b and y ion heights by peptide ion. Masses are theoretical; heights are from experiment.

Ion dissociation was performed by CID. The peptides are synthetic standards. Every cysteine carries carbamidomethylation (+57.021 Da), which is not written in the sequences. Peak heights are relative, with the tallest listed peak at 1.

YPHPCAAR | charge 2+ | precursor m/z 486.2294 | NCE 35
175.12, int 0.01 = y1
239.12, int 0.01 = y4++
246.16, int 0.01 = y2
261.12, int 0.01 = b2
287.64, int 0.06 = y5++
317.19, int 0.01 = y3
356.17, int 1.00 = y6++
398.18, int 0.03 = b3
399.17, int 0.01 = b7++
404.70, int 0.02 = y7++
477.22, int 0.07 = y4
495.24, int 0.01 = b4
574.28, int 0.13 = y5
655.27, int 0.01 = b5
711.34, int 0.03 = y6
726.30, int 0.01 = b6
797.34, int 0.01 = b7
808.39, int 0.01 = y7

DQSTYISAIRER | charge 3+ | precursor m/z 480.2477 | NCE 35
175.12, int 0.01 = y1
230.63, int 0.01 = y3++
244.09, int 0.13 = b2
287.18, int 0.01 = y4++
304.16, int 0.01 = y2
322.70, int 0.01 = y5++
331.12, int 0.01 = b3
366.21, int 0.04 = y6++
422.75, int 0.05 = y7++
432.17, int 0.01 = b4
460.26, int 0.01 = y3
504.29, int 0.08 = y8++
554.81, int 0.18 = y9++
568.29, int 0.01 = b10++
573.35, int 0.01 = y4
595.24, int 0.01 = b5
598.33, int 1.00 = y10++
632.81, int 0.01 = b11++
662.35, int 0.01 = y11++
708.32, int 0.01 = b6
731.42, int 0.01 = y6
795.35, int 0.01 = b7
844.50, int 0.01 = y7
1135.57, int 0.01 = b10

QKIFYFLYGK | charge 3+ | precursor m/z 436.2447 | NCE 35
129.08, int 0.06 = b2++
147.11, int 0.07 = y1
184.10, int 0.01 = y3++
204.13, int 0.07 = y2
240.64, int 0.15 = y4++
257.16, int 0.01 = b2
259.16, int 0.02 = b4++
314.18, int 0.39 = y5++
340.69, int 0.25 = b5++
367.20, int 0.80 = y3
370.24, int 0.02 = b3
395.71, int 0.16 = y6++
414.23, int 0.27 = b6++
469.24, int 0.03 = y7++
470.77, int 0.15 = b7++
480.28, int 1.00 = y4
517.31, int 0.05 = b4
525.79, int 0.03 = y8++
552.30, int 0.04 = b8++
580.81, int 0.04 = b9++
589.83, int 0.07 = y9++
627.35, int 0.60 = y5
680.38, int 0.08 = b5
790.41, int 0.07 = y6
827.45, int 0.08 = b6
937.48, int 0.01 = y7
940.53, int 0.01 = b7
1050.57, int 0.01 = y8

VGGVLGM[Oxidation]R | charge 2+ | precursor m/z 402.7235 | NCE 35
157.10, int 0.10 = b2
175.12, int 0.02 = y1
214.12, int 0.11 = b3
246.63, int 0.02 = y4++
313.19, int 0.41 = b4
322.15, int 0.02 = y2
324.68, int 0.10 = y6++
353.19, int 0.07 = y7++
379.18, int 0.66 = y3
426.27, int 0.27 = b5
483.29, int 0.02 = b6
492.26, int 1.00 = y4
591.33, int 0.04 = y5
630.33, int 0.02 = b7
648.35, int 0.27 = y6
705.37, int 0.20 = y7

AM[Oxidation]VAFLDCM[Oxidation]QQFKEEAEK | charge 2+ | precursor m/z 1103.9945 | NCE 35
347.19, int 0.11 = y3
389.19, int 0.12 = b4
476.24, int 0.05 = y4
536.25, int 0.09 = b5
605.28, int 0.25 = y5
649.34, int 0.16 = b6
733.37, int 0.40 = y6
764.36, int 0.28 = b7
836.37, int 0.19 = y13++
880.44, int 0.31 = y7
909.91, int 0.29 = y14++
924.40, int 0.21 = b8
930.90, int 0.09 = b15++
945.42, int 0.29 = y15++
966.42, int 0.14 = b16++
994.96, int 0.31 = y16++
1008.50, int 0.16 = y8
1030.94, int 0.44 = b17++
1068.48, int 0.47 = y17++
1136.56, int 0.17 = y9
1199.49, int 0.07 = b10
1283.59, int 0.19 = y10
1327.55, int 0.13 = b11
1443.62, int 1.00 = y11
1474.62, int 0.10 = b12
1558.65, int 0.62 = y12
1602.71, int 0.04 = b13
1671.74, int 0.41 = y13
1731.75, int 0.11 = b14
1818.80, int 0.26 = y14
1860.80, int 0.13 = b15
1889.84, int 0.09 = y15
1931.83, int 0.10 = b16

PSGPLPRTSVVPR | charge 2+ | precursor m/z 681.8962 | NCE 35
242.11, int 0.06 = b3
272.17, int 0.28 = y2
339.17, int 0.03 = b4
353.21, int 0.02 = b7++
371.24, int 0.08 = y3
447.25, int 0.03 = b9++
452.25, int 0.10 = b5
456.27, int 0.12 = y8++
470.31, int 0.07 = y4
496.78, int 0.12 = b10++
512.82, int 0.02 = y9++
546.31, int 0.05 = b11++
549.30, int 0.05 = b6
557.34, int 0.12 = y5
561.34, int 0.19 = y10++
589.85, int 0.32 = y11++
594.84, int 0.07 = b12++
633.37, int 0.13 = y12++
658.39, int 0.74 = y6
705.40, int 0.11 = b7
806.45, int 0.04 = b8
814.49, int 0.01 = y7
893.48, int 0.04 = b9
911.54, int 0.06 = y8
992.55, int 0.20 = b10
1024.63, int 0.01 = y9
1091.62, int 1.00 = b11
1121.68, int 0.02 = y10
1178.70, int 0.01 = y11
1188.67, int 0.19 = b12
1265.73, int 0.01 = y12